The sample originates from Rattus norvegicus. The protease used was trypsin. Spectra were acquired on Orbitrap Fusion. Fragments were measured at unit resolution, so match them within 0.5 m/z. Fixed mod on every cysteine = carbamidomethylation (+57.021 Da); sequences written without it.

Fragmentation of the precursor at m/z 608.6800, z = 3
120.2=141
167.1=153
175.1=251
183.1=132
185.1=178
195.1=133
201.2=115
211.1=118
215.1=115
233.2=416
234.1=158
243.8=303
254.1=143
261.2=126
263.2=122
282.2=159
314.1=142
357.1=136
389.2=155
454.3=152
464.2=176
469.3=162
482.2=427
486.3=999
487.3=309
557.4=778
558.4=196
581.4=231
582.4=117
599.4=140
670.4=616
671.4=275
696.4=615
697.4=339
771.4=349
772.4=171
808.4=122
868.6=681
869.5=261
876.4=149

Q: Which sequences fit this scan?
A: LFPPSSLVDPTLAPLTR [firm, 99%]

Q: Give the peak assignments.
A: 120.2 is immonium F | 175.1 is y1 | 195.1 is y3++ | 233.2 is a2 | 243.8 is y4++ | 261.2 is b2 | 389.2 is y3 | 469.3 is y4-NH3 | 486.3 is y4 | 487.3 is y4 isotope | 557.4 is y5 | 558.4 is y5 isotope | 670.4 is y6 | 671.4 is y6 isotope | 771.4 is y7 | 772.4 is y7 isotope | 868.6 is y8 | 869.5 is y8 isotope

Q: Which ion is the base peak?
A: The ion observed at m/z 486.3 is y4. It represents the last 4 residues (PLTR), charge 1+.